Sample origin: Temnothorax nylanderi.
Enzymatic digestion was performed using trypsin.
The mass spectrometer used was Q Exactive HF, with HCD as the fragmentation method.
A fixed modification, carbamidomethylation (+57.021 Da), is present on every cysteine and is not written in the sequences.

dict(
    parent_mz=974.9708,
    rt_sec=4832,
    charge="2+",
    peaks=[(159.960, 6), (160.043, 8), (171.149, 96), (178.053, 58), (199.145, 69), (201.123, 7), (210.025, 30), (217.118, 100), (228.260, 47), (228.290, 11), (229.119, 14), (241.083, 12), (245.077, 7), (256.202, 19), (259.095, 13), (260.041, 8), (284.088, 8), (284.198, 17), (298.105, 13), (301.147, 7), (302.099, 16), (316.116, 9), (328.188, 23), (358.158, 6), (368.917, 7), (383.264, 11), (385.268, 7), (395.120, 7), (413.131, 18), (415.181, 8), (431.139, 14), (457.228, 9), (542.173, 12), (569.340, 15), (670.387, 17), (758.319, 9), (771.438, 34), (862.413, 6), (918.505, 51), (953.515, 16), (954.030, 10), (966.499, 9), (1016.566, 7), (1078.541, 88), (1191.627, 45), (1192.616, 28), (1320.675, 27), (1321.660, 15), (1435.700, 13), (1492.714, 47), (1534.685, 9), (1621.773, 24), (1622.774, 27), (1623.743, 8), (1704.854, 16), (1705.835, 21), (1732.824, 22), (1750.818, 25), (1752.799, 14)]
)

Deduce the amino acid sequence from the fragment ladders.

The 2+ precursor ion, m/z 974.9708, has neutral mass 1947.927 Da.

Take water plus a proton (19.018) as the start and read the y series from the C-terminus:
y2 217.118: +198.100 = a gap that fits P + T (order open)
y 569.340: +352.222 = an unresolved gap
y 670.387: +101.047 = T
y 771.438: +101.051 = T
y 918.505: +147.067 = F
y 1078.541: +160.036 = C(+57.02)
y 1191.627: +113.086 = L/I
y 1320.675: +129.048 = E
y 1435.700: +115.025 = D
y 1492.714: +57.014 = G
y 1621.773: +129.059 = E
y 1750.818: +129.045 = E
Last y -> MH+ (whole peptide): 198.12 = a gap that fits P + T (order open)

b-ion ladder, read starting at the N-terminus, from a single proton (1.007):
b2 199.145: +198.138 = a gap consistent with V + V
b3 328.188: +129.043 = E
b4 457.228: +129.040 = E
b 758.319: +301.091 = a gap that fits D + W (order open)
b 1732.824: +974.505 = an unresolved gap
From: last b ion; to: whole peptide (MH+ - H2O); difference: 198.10 = a gap that fits P + T (order open)

Combined: [gap 198.138]EEGDELCFTT[gap 352.222][gap 198.100]. These steps give only the mass of each gap. Mass does not tell L from I, so L stands for either.

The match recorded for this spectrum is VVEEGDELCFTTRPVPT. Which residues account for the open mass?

VV weighs 198.137, for the gap of 198.138.
RPV weighs 352.222, for the gap of 352.222.
PT weighs 198.100, for the gap of 198.100.
Its calculated mass is 1947.925 Da, and the precursor gives 1947.927.

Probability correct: 99%
Fragment ions: 171.149 a2, 199.145 b2, 201.123 int. VE-CO, 217.118 y2, 229.119 int. VE, 241.083 int. EE-H2O, 245.077 int. DE, 259.095 int. EE, 284.088 int. EGD-H2O, 298.105 int. EEG-H2O, 302.099 int. EGD, 316.116 int. EEG, 328.188 b3, 415.181 int. VEEG, 431.139 int. EEGD, 457.228 b4, 569.340 y5, 670.387 y6, 758.319 b7, 771.438 y7, 918.505 y8, 1078.541 y9, 1191.627 y10, 1320.675 y11, 1435.700 y12, 1492.714 y13, 1621.773 y14, 1622.774 y14 isotope, 1732.824 b15, 1750.818 y15